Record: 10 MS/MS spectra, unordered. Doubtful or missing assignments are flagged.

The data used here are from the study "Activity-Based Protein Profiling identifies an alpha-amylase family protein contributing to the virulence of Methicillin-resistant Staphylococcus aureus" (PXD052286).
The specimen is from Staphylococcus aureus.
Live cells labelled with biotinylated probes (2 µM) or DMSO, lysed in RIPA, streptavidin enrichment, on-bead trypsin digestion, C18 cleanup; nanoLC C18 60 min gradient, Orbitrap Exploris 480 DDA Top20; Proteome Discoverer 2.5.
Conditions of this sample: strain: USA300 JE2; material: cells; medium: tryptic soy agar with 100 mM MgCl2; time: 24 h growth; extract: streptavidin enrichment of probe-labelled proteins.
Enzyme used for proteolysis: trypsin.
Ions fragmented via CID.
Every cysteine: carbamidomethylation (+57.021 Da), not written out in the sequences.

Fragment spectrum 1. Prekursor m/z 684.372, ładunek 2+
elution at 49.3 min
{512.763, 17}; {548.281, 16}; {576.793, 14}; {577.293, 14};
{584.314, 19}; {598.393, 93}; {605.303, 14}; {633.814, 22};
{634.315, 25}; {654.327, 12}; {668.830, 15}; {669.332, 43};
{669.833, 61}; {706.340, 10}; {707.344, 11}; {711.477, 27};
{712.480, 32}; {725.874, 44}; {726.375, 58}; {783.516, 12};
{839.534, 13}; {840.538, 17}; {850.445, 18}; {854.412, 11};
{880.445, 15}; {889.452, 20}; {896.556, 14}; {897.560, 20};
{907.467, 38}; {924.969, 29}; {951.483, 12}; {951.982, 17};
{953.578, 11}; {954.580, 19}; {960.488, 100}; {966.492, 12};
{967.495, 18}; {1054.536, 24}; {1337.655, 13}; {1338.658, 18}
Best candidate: SLLFGPFAGFSPK, very likely, 90%
Theoretical neutral mass: 1366.7285 Da; Protein: Probable malate:quinone oxidoreductase 1 (mqo1, P65421); Residues: 313-325; Measured neutral mass: 1366.729 Da; Order taken from the database: S1-L2, P6-K13
What each peak is: y8 at 850.45; y9 at 907.47; y10 at 1054.54; y11^2 at 584.31; y9-H2O at 889.45

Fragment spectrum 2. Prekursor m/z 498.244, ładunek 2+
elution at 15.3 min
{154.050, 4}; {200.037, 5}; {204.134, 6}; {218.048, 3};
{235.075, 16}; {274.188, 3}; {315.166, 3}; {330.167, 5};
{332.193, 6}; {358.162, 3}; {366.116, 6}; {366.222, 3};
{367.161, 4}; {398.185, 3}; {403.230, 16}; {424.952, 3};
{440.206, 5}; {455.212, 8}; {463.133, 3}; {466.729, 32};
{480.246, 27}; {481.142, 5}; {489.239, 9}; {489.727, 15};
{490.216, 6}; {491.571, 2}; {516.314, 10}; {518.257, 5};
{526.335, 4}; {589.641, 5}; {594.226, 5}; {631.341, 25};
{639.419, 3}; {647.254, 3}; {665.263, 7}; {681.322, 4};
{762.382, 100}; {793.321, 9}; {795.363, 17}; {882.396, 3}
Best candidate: LSNYDEVR, near certain, 99%
Theoretical neutral mass: 994.4720 Da; Measured neutral mass: 994.473 Da; Order taken from the database: V7-R8
What each peak is: y2 at 274.19; y3 at 403.23; y4 at 518.26; y5 at 681.32; y6 at 795.36; y6^2 at 398.19; y7 at 882.40; b3 at 315.17; precursor-H2O^2 at 489.24; precursor-NH3^2 at 489.73

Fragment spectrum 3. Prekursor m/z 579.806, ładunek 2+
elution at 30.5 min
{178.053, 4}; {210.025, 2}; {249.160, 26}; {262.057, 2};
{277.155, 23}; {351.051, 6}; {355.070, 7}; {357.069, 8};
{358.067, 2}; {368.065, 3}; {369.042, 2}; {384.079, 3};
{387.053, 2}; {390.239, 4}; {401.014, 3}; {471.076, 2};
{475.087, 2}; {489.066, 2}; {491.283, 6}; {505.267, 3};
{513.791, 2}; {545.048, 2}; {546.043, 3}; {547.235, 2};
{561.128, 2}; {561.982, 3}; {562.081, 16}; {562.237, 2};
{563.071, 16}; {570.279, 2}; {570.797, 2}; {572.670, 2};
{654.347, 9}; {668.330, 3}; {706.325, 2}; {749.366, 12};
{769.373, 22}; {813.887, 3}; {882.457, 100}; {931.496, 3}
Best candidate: YIIDYGSISK, very likely, 90%
Theoretical neutral mass: 1157.5968 Da; Measured neutral mass: 1157.597 Da; Order taken from the database: Y1-I2, G6-K10
What each peak is: y5 at 491.28; y6 at 654.35; y7 at 769.37; y8 at 882.46; b2 at 277.16; b3 at 390.24; b4 at 505.27; b5 at 668.33; a2 at 249.16; precursor-H2O^2 at 570.80

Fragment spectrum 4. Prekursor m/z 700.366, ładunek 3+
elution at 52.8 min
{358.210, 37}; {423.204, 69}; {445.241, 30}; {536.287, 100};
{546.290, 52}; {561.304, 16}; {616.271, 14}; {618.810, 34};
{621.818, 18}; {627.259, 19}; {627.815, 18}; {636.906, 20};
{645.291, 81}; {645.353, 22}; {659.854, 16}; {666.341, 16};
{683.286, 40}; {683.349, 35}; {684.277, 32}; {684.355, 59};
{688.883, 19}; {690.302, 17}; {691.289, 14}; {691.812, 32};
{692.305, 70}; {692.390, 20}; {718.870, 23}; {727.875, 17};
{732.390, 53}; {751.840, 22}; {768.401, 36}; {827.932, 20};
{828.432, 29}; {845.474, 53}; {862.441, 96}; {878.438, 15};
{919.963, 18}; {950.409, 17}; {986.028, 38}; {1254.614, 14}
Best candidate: VANYIGYLCSIISVTSNPK, very likely, 90%
Theoretical neutral mass: 2098.0769 Da; Measured neutral mass: 2098.076 Da; Order taken from the database: V1-I5, G6-Y7, L8-I11, N17-K19
What each peak is: y3 at 358.21; y4 at 445.24; y5 at 546.29; y6 at 645.35; y7 at 732.39; y8 at 845.47; y12^2 at 659.85; b5 at 561.30; b11 at 1254.61

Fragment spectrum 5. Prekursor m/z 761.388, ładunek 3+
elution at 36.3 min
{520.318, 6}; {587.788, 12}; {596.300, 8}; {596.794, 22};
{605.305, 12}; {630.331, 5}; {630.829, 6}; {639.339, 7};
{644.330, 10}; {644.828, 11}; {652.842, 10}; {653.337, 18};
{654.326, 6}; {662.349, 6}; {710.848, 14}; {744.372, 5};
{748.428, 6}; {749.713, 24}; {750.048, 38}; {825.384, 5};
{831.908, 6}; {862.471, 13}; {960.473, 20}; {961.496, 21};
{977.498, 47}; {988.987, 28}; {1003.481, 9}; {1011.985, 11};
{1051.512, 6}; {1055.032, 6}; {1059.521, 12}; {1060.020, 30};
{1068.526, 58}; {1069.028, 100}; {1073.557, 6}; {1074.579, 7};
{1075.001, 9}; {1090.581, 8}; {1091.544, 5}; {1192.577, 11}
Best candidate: [+42.0106]-ENQRFFLITVYYENYLK, very likely, 90%
Theoretical neutral mass: 2281.1419 Da; Measured neutral mass: 2281.142 Da; Order taken from the database: E1-L7, V10-Y15
What each peak is: y8 at 1091.54; y9 at 1192.58; y9^2 at 596.79; y10^2 at 653.34; b7 at 977.50; b8 at 1090.58; b9^2 at 596.30; b15^2 at 1011.99; b16^2 at 1068.53; y10-H2O^2 at 644.33; y10-NH3^2 at 644.83; b7-NH3 at 960.47; b8-NH3 at 1073.56; b9-NH3^2 at 587.79; b15-NH3^2 at 1003.48; b16-H2O^2 at 1059.52; b16-NH3^2 at 1060.02; b16^2+i at 1069.03

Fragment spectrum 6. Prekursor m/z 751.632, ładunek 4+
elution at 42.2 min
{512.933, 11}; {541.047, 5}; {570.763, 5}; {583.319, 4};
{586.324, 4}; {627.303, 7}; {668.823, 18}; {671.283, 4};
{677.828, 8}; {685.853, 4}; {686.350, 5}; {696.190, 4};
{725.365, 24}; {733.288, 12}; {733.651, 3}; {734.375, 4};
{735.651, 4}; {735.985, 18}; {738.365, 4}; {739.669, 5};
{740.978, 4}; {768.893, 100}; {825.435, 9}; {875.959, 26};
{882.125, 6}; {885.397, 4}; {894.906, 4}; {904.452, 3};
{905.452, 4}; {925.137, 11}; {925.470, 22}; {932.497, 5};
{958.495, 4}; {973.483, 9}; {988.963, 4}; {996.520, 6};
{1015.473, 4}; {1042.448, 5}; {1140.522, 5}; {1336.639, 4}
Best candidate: MVEGLMHDLNITIPVAIHLDHGSSFEK, toss-up, 60%
Measured neutral mass: 3002.499 Da
What each peak is: y14^2 at 768.89; y14^3 at 512.93; y15^2 at 825.44; y16^2 at 875.96; y17^2 at 932.50; y24^3 at 882.13; y25^3 at 925.14; b10 at 1140.52; b10^2 at 570.76; b11^2 at 627.30; b12^2 at 677.83; b13^2 at 734.38; b12-H2O at 1336.64; b12-H2O^2 at 668.82; b13-H2O^2 at 725.37; y25^3+i at 925.47

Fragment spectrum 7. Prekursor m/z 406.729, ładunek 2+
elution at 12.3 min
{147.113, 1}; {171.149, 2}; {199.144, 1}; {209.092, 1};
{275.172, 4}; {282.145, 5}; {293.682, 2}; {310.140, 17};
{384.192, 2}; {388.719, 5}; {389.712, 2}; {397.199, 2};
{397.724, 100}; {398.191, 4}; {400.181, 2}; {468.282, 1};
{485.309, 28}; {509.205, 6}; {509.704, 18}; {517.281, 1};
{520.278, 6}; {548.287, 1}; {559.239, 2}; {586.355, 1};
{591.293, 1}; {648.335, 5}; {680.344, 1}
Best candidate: EPTPIQK, likely, 70%
Measured neutral mass: 811.443 Da
What each peak is: y1 at 147.11; y2 at 275.17; y4 at 485.31; y5 at 586.36; y5^2 at 293.68; y4-NH3 at 468.28; b2-H2O at 209.09; b3-H2O at 310.14; b5-H2O at 520.28; b6-H2O at 648.34; precursor-H2O^2 at 397.72

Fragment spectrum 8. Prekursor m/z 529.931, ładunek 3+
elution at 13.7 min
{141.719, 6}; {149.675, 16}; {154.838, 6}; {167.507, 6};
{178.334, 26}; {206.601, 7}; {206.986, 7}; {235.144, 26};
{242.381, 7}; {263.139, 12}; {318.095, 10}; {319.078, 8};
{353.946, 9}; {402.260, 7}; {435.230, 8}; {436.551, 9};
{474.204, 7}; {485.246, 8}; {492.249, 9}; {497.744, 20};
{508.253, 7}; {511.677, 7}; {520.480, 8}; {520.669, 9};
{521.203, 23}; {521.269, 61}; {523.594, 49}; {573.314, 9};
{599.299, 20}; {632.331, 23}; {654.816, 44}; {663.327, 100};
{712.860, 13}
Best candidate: YVQDVNQHQELSK, likely, 80%
Measured neutral mass: 1586.771 Da
What each peak is: y7^2 at 435.23; y8^2 at 492.25; y10^2 at 599.30; y11^2 at 663.33; y12^2 at 712.86; b2 at 263.14; y11-NH3^2 at 654.82; a2 at 235.14; int(HQEL) at 508.25

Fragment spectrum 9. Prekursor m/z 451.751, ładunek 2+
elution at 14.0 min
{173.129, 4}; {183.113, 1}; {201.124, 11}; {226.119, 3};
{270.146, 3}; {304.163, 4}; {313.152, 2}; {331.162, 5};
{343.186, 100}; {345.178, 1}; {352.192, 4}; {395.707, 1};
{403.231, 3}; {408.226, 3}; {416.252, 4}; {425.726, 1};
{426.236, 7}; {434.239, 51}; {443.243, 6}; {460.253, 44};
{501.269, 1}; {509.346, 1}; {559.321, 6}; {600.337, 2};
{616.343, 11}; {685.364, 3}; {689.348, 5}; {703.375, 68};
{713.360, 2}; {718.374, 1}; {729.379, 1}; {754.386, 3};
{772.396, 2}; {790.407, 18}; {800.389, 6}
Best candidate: unassigned
Measured neutral mass: 901.487 Da

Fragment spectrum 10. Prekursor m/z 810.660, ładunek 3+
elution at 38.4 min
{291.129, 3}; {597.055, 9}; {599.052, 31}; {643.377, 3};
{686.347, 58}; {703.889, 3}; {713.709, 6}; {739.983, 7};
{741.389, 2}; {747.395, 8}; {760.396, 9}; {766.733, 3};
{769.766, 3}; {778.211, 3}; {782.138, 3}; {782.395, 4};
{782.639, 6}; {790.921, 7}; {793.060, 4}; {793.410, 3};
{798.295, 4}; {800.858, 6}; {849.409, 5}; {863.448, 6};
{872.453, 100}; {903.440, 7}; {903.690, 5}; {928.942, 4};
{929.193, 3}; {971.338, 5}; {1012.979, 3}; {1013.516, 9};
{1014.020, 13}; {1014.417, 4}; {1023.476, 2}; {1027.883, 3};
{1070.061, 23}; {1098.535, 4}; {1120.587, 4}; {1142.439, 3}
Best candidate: unknown
Measured neutral mass: 2428.958 Da